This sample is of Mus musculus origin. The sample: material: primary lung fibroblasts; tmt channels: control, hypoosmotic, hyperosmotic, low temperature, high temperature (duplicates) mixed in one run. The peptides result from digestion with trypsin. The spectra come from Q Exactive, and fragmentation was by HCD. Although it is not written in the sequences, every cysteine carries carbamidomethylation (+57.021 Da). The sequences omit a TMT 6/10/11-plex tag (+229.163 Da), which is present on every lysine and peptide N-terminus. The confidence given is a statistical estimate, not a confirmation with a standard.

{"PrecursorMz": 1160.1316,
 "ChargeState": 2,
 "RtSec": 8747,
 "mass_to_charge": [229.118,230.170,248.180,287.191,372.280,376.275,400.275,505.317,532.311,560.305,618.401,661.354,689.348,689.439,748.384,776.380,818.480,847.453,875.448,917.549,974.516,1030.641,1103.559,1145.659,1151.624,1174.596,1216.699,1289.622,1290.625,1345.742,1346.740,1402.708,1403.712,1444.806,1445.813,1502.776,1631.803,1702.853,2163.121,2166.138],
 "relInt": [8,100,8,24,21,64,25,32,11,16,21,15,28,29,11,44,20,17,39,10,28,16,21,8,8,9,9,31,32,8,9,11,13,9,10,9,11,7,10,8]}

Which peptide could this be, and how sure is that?
GLCESVVEADLVEALEK (secure)

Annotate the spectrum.
cleaved tag (230.170); y_1 (376.275); b_5 (776.380); b_6 (875.448); y_2 (505.317); b_10 isotope (1290.625); b_10 (1289.622); y_4 (689.439); b_7 (974.516); b_4 (689.348); b_2 (400.275); b_1 (287.191); b_8 (1103.559); y_3 (618.401); a_2 (372.280); y_5 (818.480); a_6 (847.453); y_7 (1030.641); b_3 (560.305); a_4 (661.354); b_11 isotope (1403.712); b_11 (1402.708); a_3 (532.311); a_5 (748.384); y_11 isotope (1445.813); y_6 (917.549); y_9 (1216.699); y_10 isotope (1346.740); b_9 (1174.596); y_11 (1444.806); y_10 (1345.742); p-NH3^2+ (1151.624); y_8 (1145.659); internal VE (229.118)

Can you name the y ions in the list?
y1, y2, y3, y4, y5, y6, y7, y8, y9, y10 and y11.

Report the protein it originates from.
Heterogeneous nuclear ribonucleoprotein L-like (Hnrnpll, Q921F4), residues 131 to 147.

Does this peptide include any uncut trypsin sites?
None.